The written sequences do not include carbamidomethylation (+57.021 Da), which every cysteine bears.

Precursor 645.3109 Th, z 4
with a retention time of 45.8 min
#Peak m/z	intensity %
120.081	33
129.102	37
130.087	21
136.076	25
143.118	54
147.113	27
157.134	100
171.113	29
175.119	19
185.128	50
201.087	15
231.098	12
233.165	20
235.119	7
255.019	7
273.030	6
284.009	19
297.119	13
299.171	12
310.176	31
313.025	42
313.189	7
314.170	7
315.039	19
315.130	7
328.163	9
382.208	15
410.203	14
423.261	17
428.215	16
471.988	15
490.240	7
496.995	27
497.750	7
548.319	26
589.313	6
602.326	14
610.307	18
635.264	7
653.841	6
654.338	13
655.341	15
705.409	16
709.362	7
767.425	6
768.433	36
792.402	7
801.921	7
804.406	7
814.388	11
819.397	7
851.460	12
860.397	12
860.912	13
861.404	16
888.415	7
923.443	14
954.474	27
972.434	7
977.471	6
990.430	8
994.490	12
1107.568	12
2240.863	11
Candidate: ENALVQMADGN[Deamidated]QAQLAMSHLNGHK
P(correct): 0.40
Other contenders: ENALVQMADGNQ[Deamidated]AQLAMSHLNGHK, 0.30; ENALVQMADGNQAQ[Deamidated]LAMSHLNGHK, 0.10; ENALVQMADGNQAQLAMSHLNGHK isolated at M+1, 0.10
Organism: Homo sapiens
Observed mass: 2577.214 Da
Annotated peaks, taking the likeliest candidate: y1 at 147.11, y7 at 792.40, y8 at 923.44, y9 at 994.49, y9^2+ at 497.75, y10 at 1107.57, y12^2+ at 653.84, y16^2+ at 861.40, b3 at 315.13, b4 at 428.22, b6 at 655.34, b9 at 972.43, y1-18 at 129.10, y1-17 at 130.09, y9-17 at 977.47, y13-17^2+ at 709.36, y17-17^2+ at 888.42, b3-18 at 297.12, b4-18 at 410.20

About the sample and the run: The sample was obtained from Homo sapiens. Digestion protease: trypsin. For these spectra the fragmentation method was HCD.